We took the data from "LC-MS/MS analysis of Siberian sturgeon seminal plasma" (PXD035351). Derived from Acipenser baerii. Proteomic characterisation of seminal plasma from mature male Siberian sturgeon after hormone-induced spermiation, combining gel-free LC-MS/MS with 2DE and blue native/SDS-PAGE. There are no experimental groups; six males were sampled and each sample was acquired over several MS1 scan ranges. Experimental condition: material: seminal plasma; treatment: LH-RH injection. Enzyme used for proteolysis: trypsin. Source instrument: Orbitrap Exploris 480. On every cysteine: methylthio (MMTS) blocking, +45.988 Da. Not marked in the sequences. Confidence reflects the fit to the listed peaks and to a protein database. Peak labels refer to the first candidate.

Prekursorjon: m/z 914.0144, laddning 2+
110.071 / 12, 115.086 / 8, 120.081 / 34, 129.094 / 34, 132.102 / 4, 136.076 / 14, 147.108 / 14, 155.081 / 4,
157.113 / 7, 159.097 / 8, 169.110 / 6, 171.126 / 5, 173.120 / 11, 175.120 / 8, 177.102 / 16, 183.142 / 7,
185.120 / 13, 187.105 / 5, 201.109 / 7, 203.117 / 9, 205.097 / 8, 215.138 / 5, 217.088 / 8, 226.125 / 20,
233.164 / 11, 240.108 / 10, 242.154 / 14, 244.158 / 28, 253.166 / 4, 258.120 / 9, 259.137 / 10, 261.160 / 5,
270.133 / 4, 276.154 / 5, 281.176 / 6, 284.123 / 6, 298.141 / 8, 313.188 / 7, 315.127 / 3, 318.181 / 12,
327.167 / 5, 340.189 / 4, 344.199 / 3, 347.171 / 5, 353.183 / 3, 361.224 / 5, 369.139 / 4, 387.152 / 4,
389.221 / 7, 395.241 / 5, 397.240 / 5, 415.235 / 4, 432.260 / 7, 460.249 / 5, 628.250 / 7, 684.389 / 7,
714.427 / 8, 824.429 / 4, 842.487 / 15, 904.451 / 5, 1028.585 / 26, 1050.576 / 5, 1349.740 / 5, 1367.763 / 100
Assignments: y1 +R at 175.12, y6 at 714.43, y7 +Q at 842.49, y9 +SV at 1028.59, y12 +PEL at 1367.76, y12++ at 684.39, b2 +FL at 261.16, b3 +G at 318.18, b4 +A at 389.22, y12-H2O at 1349.74, a2 at 233.16, a4 at 361.22, APE internal at 298.14, LGAA internal at 313.19, PEL internal at 340.19, F immonium at 120.08
Possible identities:
- FLGAAPELSVQAQNILR - 99%
PTMs: none
Formula: C82H135N23O24
Precursor neutral mass: 1826.014 Da
Specificity: one end was not made by the enzyme